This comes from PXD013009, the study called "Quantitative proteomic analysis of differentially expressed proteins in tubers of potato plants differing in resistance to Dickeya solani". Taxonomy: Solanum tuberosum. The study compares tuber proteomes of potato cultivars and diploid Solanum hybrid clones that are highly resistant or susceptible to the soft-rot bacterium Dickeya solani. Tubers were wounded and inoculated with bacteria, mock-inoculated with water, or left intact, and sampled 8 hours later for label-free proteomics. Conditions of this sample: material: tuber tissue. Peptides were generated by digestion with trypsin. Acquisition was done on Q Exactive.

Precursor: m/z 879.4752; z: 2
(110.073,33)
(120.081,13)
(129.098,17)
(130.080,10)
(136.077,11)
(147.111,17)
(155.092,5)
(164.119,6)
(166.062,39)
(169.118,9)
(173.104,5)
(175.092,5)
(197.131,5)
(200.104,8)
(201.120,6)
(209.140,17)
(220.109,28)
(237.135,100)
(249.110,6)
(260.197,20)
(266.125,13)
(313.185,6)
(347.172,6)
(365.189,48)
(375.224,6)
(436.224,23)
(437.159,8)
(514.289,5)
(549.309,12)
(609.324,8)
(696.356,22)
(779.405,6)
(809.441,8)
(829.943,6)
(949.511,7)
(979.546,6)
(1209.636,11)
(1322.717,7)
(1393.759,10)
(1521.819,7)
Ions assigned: {"147.111": "y1", "260.197": "y2", "375.224": "y3", "609.324": "y5", "696.356": "y6", "809.441": "y7", "979.546": "y9", "1209.636": "y11", "1322.717": "y12", "1393.759": "y13", "1521.819": "y14", "829.943": "y15^2", "237.135": "b2", "549.309": "b5", "779.405": "b7", "949.511": "b9", "209.140": "a2", "200.104": "internal-QA", "266.125": "internal-HQ", "313.185": "internal-QAL", "110.073": "immonium H", "120.081": "immonium F"}
Peptide: VHQALTEVAISSFDIK (secure)
Monoisotopic mass: 1756.9359 Da | Error: -0.1 ppm | Share of listed intensity explained: 59% | Backbone bonds with an ion: 12 of 15 | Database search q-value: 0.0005 | Measured neutral mass: 1756.936 Da